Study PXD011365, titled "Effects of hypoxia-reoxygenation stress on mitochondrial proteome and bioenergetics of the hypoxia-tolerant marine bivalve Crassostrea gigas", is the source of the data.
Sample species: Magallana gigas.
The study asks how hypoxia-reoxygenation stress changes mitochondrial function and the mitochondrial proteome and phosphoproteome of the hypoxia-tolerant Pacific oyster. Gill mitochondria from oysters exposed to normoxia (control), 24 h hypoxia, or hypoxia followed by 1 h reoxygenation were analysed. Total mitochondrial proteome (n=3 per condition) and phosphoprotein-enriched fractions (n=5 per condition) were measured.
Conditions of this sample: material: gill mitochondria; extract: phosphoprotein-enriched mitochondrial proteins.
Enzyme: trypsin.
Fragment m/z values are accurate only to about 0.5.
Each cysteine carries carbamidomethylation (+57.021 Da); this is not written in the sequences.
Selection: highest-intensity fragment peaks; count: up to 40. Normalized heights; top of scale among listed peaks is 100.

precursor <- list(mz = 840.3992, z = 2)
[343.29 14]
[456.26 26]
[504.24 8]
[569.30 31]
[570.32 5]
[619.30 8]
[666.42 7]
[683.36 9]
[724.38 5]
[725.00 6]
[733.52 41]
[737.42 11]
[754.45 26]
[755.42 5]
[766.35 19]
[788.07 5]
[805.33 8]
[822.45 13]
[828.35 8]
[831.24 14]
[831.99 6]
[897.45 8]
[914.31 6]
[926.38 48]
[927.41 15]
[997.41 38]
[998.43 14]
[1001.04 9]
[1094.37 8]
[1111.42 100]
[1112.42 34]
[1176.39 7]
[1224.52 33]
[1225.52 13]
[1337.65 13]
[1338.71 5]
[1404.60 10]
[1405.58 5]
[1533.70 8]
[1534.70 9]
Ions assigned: 343.29 [b3] | 456.26 [b4] | 504.24 [y4] | 569.30 [b5] | 570.32 [b5 M+1] | 619.30 [y5] | 666.42 [b6-NH3] | 683.36 [b6] | 724.38 [y12-H2O²⁺] | 733.52 [y12²⁺] | 737.42 [b7-NH3] | 754.45 [b7] | 755.42 [b7 M+1] | 766.35 [y6] | 831.24 [parent-H2O²⁺] | 897.45 [b8-NH3] | 914.31 [b8] | 926.38 [y7] | 927.41 [y7 M+1] | 997.41 [y8] | 998.43 [y8 M+1] | 1094.37 [y9-NH3] | 1111.42 [y9] | 1112.42 [y9 M+1] | 1176.39 [b10] | 1224.52 [y10] | 1225.52 [y10 M+1] | 1337.65 [y11] | 1338.71 [y11 M+1] | 1404.60 [b12] | 1405.58 [b12 M+1] | 1533.70 [b13] | 1534.70 [b13 M+1]
Likeliest peptide: DVQLLNACFDDIEK (prob. 0.99)
PTMs: only the fixed ones | Formula: C72H114N18O26S | Error: -2.0 ppm | Share of listed intensity explained: 92% | Bond coverage: 11 of 13 | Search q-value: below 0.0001